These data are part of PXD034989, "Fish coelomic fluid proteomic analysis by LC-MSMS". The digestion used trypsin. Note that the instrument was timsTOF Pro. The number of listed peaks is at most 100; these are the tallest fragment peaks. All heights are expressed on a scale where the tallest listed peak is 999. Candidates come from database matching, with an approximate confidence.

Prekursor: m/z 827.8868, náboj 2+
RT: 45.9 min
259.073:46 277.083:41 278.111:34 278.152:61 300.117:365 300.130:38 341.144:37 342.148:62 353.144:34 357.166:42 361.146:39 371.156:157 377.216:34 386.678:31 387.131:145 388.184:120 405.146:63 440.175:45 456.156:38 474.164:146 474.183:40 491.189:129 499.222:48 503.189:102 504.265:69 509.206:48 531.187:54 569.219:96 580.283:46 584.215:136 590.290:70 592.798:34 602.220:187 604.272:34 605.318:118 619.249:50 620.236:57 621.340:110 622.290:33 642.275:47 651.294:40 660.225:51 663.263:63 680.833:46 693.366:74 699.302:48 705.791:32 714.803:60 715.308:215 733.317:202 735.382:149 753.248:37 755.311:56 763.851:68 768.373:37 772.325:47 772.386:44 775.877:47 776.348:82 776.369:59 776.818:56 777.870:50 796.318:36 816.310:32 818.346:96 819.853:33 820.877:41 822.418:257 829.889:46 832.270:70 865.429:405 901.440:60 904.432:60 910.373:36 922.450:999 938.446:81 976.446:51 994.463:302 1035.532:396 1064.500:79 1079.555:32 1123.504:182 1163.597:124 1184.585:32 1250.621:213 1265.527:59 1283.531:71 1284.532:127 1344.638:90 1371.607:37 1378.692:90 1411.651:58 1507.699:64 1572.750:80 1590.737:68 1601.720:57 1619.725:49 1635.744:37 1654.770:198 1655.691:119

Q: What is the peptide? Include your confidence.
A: EM(ox)QSQLGPYTDELK
Certainty: secure

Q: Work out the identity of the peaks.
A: 504.265 (y4), 605.318 (y5), 768.373 (y6), 865.429 (y7), 922.450 (y8), 1035.532 (y9), 1163.597 (y10), 1250.621 (y11), 1378.692 (y12), 277.083 (b2), 405.146 (b3), 620.236 (b5), 733.317 (b6), 904.432 (y8-18), 680.833 (y12-18^2+), 1507.699 (y13-18), 259.073 (b2-18), 341.144 (b3-64), 387.131 (b3-18), 474.164 (b4-18), 602.220 (b5-18), 715.308 (b6-18), 772.325 (b7-18), 1654.770 (parent), 491.189 (internal M(ox)QSQ)

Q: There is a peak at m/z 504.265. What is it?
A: Peak at m/z 504.265, assigned y4: the last 4 residues (DELK), charge 1+.

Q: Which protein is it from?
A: Apolipoprotein A-IV (A0A8C7SE91, Oncorhynchus mykiss), residues 173 to 186; number of other genes with the same peptide: 4.